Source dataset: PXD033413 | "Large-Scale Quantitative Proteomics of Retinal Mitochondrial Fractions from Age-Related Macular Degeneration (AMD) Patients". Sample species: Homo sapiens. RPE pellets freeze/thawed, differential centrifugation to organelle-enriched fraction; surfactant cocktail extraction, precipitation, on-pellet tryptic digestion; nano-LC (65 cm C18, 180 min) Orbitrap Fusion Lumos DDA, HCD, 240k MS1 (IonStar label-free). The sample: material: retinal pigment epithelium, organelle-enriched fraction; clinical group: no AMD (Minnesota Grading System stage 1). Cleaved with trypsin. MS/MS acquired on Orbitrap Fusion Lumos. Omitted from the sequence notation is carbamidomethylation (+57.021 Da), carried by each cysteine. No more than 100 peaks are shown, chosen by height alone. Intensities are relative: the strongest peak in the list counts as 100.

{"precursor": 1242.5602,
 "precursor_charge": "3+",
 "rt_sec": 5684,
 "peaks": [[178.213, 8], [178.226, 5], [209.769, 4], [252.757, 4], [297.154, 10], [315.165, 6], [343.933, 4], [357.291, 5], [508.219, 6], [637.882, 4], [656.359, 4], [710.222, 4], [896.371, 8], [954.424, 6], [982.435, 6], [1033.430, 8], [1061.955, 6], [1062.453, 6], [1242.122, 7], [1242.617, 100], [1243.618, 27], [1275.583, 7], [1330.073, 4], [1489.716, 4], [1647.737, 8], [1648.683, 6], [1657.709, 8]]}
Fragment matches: 297.154 (b3-H2O); 315.165 (b3); 508.219 (y4); 896.371 (y8); 1033.430 (y9); 1061.955 (y20(2+)); 1062.453 (y20(2+) isotope); 1275.583 (y11); 1489.716 (y13); 1647.737 (y15)
Likeliest peptide: VSQVGGQTSDEALSMLSEGSDASTIEIHTASESCNK (possible, 60%); none of these (possible, 40%)
Measured neutral mass: 3724.659 Da